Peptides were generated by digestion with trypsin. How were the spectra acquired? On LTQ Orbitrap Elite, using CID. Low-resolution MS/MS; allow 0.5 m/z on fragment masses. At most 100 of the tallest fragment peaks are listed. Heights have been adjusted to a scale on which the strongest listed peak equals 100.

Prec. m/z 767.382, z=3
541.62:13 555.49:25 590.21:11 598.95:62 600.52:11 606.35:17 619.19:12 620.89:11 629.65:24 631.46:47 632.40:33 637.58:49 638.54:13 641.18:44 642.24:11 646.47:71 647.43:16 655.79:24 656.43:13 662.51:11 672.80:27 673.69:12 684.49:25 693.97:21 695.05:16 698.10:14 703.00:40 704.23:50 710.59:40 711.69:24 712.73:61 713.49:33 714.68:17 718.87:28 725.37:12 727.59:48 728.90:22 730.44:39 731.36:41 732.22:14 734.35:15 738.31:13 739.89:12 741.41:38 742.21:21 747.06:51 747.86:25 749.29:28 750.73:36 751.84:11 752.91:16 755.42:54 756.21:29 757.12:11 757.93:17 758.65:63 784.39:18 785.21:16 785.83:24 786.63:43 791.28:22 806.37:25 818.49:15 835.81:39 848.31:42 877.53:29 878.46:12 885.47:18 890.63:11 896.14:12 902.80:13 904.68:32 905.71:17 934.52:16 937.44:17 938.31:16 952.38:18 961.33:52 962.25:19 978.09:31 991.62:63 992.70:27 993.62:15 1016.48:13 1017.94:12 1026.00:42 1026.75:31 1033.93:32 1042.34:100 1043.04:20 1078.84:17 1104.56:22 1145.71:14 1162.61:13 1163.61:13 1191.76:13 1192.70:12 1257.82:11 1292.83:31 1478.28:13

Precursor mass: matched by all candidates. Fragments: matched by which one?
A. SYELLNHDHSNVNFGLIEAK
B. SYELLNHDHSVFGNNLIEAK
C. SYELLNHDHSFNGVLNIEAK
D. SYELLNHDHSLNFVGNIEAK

It's D: SYELLNHDHSLNFVGNIEAK. The counts of b and y ions that match are 13 for A, 12 for B, 15 for C and 19 for D.

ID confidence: confident, 99%
Explained peaks:
* 631.46 = y_6
* 730.44 = y_7
* 877.53 = y_8
* 991.62 = y_9
* 1104.56 = y_10
* 1191.76 = y_11
* 791.28 = y_14 2+
* 848.31 = y_15 2+
* 904.68 = y_16 2+
* 961.33 = y_17 2+
* 641.18 = y_17 3+
* 1026.00 = y_18 2+
* 606.35 = b_5
* 555.49 = b_9 2+
* 598.95 = b_10 2+
* 712.73 = b_12 2+
* 835.81 = b_14 2+
* 1042.34 = b_18 2+
* 878.46 = y_8 13C
* 992.70 = y_9 13C
* 1192.70 = y_11 13C